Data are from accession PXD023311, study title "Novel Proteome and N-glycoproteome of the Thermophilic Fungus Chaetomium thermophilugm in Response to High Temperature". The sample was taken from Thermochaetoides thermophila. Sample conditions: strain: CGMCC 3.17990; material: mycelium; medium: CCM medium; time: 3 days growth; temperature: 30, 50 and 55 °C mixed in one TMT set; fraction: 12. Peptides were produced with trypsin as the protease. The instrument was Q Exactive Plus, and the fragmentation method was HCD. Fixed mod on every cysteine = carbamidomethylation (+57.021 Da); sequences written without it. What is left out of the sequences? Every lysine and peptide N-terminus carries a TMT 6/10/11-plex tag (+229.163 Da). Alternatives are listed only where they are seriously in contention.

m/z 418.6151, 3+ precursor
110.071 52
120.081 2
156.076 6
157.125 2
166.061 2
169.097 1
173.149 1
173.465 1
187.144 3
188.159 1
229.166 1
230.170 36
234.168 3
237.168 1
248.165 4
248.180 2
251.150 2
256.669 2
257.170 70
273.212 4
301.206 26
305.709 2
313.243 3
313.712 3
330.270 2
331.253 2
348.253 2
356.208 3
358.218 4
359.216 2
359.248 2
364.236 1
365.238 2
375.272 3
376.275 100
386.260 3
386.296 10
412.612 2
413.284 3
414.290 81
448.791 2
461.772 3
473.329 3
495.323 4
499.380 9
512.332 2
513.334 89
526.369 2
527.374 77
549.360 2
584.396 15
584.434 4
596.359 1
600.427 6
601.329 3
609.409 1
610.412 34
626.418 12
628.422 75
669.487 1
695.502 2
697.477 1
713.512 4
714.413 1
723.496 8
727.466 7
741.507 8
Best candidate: ALITIHK
Estimated confidence: 0.99
Calculated monoisotopic mass: 1252.8273 Da
Precursor mass error: -3.0 ppm
Backbone bonds with an ion: 6 of 6
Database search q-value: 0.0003
Species: Chaetomium thermophilum
Observed mass: 1252.823 Da
Stretches of unproven order: none
Assignments:
ion	m/z
imm H	110.071
cleaved tag	230.170
int. IH	251.150
y2^2+	257.170
a1	273.212
b1	301.206
y3^2+	313.712
y1-NH3	359.248
y4^2+	364.236
y1	376.275
a2	386.296
prec-H2O^3+	412.612
b2	414.290
y2-H2O	495.323
a3	499.380
y2	513.334
b3	527.374
a4	600.427
b4-H2O	610.412
y3	626.418
b4	628.422
a5	713.512
b5-H2O	723.496
y4	727.466
b5	741.507